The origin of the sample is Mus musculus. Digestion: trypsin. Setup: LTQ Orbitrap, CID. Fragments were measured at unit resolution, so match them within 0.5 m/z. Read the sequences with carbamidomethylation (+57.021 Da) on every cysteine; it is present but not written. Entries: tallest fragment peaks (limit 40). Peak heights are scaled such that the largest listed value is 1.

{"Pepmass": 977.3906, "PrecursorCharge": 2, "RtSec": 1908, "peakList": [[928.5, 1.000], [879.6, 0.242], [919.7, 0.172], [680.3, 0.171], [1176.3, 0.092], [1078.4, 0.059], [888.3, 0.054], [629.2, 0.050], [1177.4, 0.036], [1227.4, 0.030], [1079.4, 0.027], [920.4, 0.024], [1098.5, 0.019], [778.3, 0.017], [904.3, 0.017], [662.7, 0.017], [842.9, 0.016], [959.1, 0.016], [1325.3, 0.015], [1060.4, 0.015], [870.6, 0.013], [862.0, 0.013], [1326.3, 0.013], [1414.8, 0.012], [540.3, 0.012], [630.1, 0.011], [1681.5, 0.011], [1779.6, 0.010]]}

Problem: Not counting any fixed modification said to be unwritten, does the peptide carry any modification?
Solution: Yes (phosphorylation on S7 and phosphorylation on S11).

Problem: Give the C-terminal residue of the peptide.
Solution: Arginine (R).

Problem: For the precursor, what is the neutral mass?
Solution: 1952.767 Da [(m/z − 1.00728) × 2].

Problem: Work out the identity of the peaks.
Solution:
| m/z | ion |
|---|---|
| 629.2 | y5 |
| 1176.3 | y10 |
| 920.4 | y16 2+ |
| 1779.6 | b16 |
| 1078.4 | y10-H3PO4 |
| 680.3 | b7-H3PO4 |
| 1098.5 | b11-H3PO4 |
| 1227.4 | b12-H3PO4 |
| 928.5 | parent-H3PO4 2+ |
| 630.1 | y5 isotope |
| 1177.4 | y10 isotope |

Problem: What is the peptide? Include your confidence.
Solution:
* NGPRDAS(ph)PPGS(ph)EPEIDR, probability 0.99

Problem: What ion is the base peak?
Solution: Ion parent-H3PO4 2+ is the peak at m/z 928.5: the whole peptide after loss of phosphoric acid.

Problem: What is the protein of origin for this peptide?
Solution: Ott protein (Ott, Q62012), residues 378 to 394 (not unique: other genes encoding it, 11).